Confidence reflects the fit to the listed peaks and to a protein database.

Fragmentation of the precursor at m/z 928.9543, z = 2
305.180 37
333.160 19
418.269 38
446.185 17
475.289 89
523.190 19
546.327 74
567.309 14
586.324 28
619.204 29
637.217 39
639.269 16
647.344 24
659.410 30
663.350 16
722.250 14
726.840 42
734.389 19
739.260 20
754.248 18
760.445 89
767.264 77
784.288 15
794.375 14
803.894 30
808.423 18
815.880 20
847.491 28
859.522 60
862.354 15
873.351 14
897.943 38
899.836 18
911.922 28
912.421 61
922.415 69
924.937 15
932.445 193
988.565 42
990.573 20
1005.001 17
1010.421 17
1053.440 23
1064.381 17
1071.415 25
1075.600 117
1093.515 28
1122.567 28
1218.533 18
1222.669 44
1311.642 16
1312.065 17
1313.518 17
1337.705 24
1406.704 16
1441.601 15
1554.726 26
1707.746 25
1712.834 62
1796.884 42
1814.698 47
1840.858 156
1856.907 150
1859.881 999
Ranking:
1. M(+15.99)GQLTTSGAM(+15.99)LANVFQR	good, 90%
Molecular formula: C77H129N23O26S2
Intensity explained: 3%
Backbone bonds with an ion: 5 of 16
Protein match: RAB11-binding protein RELCH (RELCH, Q9P260)
Taxon: Homo sapiens
Order not shown by the fragments: M1-S7, G8-M10, N13-F15, Q16-R17
Ion assignments: 663.350: y5; 734.389: y6; 1010.421: b10; 1122.567: y10; 1554.726: b15

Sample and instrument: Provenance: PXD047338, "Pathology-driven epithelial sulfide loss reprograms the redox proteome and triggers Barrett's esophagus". Species of origin: Homo sapiens. Experimental condition: material: esophageal biopsy. Digested with trypsin. The instrument in this experiment was timsTOF Pro 2.